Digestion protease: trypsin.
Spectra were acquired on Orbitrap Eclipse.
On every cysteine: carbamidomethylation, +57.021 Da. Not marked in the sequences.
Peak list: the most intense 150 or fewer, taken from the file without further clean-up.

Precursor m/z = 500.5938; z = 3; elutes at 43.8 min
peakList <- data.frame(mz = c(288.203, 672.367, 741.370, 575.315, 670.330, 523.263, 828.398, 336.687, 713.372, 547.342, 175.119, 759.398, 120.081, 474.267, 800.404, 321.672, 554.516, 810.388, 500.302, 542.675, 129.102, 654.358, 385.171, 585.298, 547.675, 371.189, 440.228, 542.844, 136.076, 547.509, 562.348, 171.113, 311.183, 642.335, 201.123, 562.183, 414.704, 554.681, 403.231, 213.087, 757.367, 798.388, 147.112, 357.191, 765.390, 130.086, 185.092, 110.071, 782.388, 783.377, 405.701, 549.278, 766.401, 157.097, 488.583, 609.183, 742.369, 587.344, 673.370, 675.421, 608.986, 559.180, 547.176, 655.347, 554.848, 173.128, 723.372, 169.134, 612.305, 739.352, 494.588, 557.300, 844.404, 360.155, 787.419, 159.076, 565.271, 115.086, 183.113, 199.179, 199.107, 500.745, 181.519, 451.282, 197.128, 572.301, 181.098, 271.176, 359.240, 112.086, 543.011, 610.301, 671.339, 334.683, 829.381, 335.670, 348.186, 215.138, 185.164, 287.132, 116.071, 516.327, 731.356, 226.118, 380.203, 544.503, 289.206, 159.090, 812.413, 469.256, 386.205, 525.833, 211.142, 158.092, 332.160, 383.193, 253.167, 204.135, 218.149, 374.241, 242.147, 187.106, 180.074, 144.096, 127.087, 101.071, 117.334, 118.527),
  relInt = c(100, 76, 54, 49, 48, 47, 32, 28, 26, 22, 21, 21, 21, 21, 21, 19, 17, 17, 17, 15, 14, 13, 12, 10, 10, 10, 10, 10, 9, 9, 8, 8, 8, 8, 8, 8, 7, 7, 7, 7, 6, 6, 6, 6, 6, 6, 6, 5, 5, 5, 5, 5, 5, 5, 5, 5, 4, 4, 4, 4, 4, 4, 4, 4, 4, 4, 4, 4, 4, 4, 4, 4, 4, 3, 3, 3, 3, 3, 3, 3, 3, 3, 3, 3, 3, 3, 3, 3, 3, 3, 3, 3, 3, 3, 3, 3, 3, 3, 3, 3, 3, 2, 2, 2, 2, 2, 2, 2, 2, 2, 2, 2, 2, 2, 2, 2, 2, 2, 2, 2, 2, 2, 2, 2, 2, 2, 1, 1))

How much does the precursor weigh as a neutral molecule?
It is 1498.760 Da, since (m/z − 1.00728) × 3 gives that value.

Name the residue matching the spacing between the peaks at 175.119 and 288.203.
The separation is 113.084, consistent with leucine or isoleucine (L/I) at residue mass 113.084.

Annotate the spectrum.
288.203: y2, 672.367: y6, 741.370: b7, 575.315: y5, 670.330: b6, 523.263: b5, 828.398: b8, 336.687: y6^2, 713.372: a7, 175.119: y1, 759.398: y7, 120.081: imm(F), 474.267: y4, 800.404: a8, 810.388: b8-H2O, 654.358: y6-H2O, 385.171: internal PTAD, 371.189: b7^2, 171.113: internal PT-CO, 311.183: b3, 642.335: a6, 414.704: b8^2, 403.231: y3, 213.087: internal PD, 185.092: internal SP, 405.701: b8-H2O^2, 549.278: b11^2, 157.097: internal SP-CO, 742.369: b7 13C, 673.370: y6 13C, 655.347: y6-NH3, 494.588: precursor-H2O^3, 557.300: y5-H2O, 360.155: internal PDF, 159.076: internal AS, 199.107: internal PT, 181.098: internal PT-H2O, 271.176: y2-NH3, 112.086: imm(R-NH3), 671.339: b6 13C, 335.670: b6^2, 380.203: y7^2, 289.206: y2 13C, 386.205: y3-NH3, 158.092: y1-NH3, 127.087: a2

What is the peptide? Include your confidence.
GPRPDFASPTADIR
How sure: 0.99

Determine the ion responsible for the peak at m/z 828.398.
The ion observed at m/z 828.398 is b8. It represents the first 8 residues (GPRPDFAS), charge 1+.

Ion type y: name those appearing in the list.
y1, y2, y3, y4, y5, y6 and y7.

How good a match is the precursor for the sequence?
Referenced to the computed m/z of 500.5916, the error is +4.5 ppm.

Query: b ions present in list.
b3, b5, b6, b7, b8 and b11.